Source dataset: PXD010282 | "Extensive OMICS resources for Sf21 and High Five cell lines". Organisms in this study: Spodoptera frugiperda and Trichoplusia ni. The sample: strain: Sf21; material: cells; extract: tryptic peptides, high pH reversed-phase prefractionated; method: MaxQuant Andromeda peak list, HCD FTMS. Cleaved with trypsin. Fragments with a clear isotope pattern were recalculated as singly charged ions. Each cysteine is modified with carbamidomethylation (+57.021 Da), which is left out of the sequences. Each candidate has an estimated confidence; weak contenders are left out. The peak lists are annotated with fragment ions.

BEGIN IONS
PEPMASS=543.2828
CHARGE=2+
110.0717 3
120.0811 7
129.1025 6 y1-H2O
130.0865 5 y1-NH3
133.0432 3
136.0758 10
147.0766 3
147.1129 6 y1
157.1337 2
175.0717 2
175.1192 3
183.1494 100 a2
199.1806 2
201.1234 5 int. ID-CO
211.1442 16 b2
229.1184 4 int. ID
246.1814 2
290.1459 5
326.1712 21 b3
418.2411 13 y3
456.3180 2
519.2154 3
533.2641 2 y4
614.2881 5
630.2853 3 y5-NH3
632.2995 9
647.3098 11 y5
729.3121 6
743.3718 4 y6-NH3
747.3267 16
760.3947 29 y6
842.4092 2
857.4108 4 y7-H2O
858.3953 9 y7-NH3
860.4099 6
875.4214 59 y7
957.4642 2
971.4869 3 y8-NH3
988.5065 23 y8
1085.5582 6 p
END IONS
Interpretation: PIDLNDRDK (confidence 99%)
Elemental formula: C45H76N14O17
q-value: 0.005
Source protein: T-complex protein 1 subunit gamma (LOC118274007, A0A2H1VVJ7)
Location: 144-152
Measured neutral mass: 1084.551 Da
Termini: one end was not made by the enzyme